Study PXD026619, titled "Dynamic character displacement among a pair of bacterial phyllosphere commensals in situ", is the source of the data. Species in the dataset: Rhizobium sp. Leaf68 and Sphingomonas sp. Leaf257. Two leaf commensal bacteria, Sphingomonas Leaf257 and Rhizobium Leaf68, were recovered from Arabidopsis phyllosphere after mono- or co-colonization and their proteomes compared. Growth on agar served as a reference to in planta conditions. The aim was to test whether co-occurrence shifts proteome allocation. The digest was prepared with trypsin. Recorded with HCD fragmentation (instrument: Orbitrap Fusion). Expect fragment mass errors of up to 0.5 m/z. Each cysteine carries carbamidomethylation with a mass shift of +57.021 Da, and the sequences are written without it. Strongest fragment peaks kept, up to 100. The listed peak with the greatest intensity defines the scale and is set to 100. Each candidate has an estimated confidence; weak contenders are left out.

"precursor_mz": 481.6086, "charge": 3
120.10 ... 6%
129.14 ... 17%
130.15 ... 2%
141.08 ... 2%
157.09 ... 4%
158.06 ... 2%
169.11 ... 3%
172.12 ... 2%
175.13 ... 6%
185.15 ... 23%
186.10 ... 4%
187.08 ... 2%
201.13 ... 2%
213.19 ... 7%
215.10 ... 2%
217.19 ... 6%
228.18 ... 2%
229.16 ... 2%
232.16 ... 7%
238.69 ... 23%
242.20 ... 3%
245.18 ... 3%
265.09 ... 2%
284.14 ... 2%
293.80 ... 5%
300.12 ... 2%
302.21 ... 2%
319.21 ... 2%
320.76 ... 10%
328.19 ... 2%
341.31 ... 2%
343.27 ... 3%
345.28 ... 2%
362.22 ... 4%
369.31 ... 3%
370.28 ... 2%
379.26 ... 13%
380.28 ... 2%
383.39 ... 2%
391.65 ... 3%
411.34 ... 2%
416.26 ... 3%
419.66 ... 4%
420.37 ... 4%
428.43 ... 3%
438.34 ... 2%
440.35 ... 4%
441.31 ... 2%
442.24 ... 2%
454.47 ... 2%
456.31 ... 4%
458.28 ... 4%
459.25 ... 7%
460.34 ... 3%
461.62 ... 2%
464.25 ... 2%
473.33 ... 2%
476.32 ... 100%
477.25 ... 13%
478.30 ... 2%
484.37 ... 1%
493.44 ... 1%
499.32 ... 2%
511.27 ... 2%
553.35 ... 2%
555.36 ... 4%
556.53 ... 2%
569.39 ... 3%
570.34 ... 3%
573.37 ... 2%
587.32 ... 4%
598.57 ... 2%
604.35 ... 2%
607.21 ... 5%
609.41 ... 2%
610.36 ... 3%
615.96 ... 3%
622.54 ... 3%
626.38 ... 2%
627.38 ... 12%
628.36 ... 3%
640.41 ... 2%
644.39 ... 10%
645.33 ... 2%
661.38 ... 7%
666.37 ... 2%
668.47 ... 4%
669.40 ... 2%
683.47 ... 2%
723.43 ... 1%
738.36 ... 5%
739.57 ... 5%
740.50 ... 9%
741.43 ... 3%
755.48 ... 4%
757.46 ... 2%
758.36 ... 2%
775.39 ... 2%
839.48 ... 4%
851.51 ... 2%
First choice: VLKVDLNGQPFGR
Probability correct: 99%
Not ruled out: none in contention
PTMs: none
Formula: C65H107N19O18
Theoretical neutral mass: 1441.8041 Da
Bond coverage: 11 of 12
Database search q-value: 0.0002
Measured neutral mass: 1441.804 Da
Residues whose order the peaks leave open: V1-L2
Peak identities: y1 175.13, y2 232.16, y3 379.26, y4 476.32, y4++ 238.69, y6 661.38, b2 213.19, b3 341.31, b4 440.35, b5 555.36, b6 668.47, b8 839.48, y1-H2O 157.09, y2-NH3 215.10, y3-NH3 362.22, y4-H2O 458.28, y4-NH3 459.25, y5-NH3 587.32, y6-NH3 644.39, a2 185.15, imm. F 120.10, y3 iso1 380.28, b4 iso1 441.31, y4 iso1 477.25, b5 iso1 556.53, y6-NH3 iso1 645.33, b6 iso1 669.40